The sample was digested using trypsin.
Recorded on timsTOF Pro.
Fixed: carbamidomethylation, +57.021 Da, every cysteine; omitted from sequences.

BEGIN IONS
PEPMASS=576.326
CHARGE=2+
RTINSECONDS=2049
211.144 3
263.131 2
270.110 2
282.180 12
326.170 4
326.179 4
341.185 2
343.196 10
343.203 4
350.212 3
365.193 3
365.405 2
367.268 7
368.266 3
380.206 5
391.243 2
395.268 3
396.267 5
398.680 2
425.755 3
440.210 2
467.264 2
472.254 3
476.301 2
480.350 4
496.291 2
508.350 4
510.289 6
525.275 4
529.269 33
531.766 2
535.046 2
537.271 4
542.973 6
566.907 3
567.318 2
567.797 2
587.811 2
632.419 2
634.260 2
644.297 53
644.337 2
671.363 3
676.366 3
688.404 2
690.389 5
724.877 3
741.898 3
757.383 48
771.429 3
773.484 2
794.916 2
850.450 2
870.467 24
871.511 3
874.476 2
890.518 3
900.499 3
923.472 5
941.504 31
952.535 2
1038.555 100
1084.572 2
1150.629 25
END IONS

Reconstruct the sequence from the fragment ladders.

With a charge of 2+, the precursor at m/z 576.326 amounts to 1150.637 Da as a neutral molecule.

Starting from water plus a proton (19.018), the y series reads from the C-terminus:
y ion 343.203: +324.185 = a stretch of undetermined residues
y ion 472.254: +129.051 = E
y ion 529.269: +57.015 = G
y ion 644.297: +115.028 = D
y ion 757.383: +113.086 = L/I
y ion 870.467: +113.084 = L/I
y ion 941.504: +71.037 = A
y ion 1038.555: +97.051 = P
Beyond the last y ion, up to the whole peptide (MH+): 113.09 = L/I

b ladder from the N-terminus, baseline proton = 1.007:
b2 211.144: +210.137 = a gap that may be L/I + P (this step gives no order)
b3 282.180: +71.036 = A
b4 395.268: +113.088 = L/I
b5 508.350: +113.082 = L/I

Combined: LPALLDGE{324.185}. These steps give only the mass of each gap. Any L could be I.

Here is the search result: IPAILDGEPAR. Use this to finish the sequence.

PAR weighs 324.191, for the gap of 324.185.
Peptide mass: 1150.635 Da (calculated).

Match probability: 0.99
Explained peaks:
m/z 211.14: b(2)
m/z 282.18: b(3)
m/z 326.18: y(3)-NH3
m/z 343.20: y(3)
m/z 367.27: a(4)
m/z 395.27: b(4)
m/z 472.25: y(4)
m/z 480.35: a(5)
m/z 508.35: b(5)
m/z 510.29: PAILD internal
m/z 529.27: y(5)
m/z 567.32: prec-H2O(2+)
m/z 644.30: y(6)
m/z 757.38: y(7)
m/z 870.47: y(8)
m/z 941.50: y(9)
m/z 1038.56: y(10)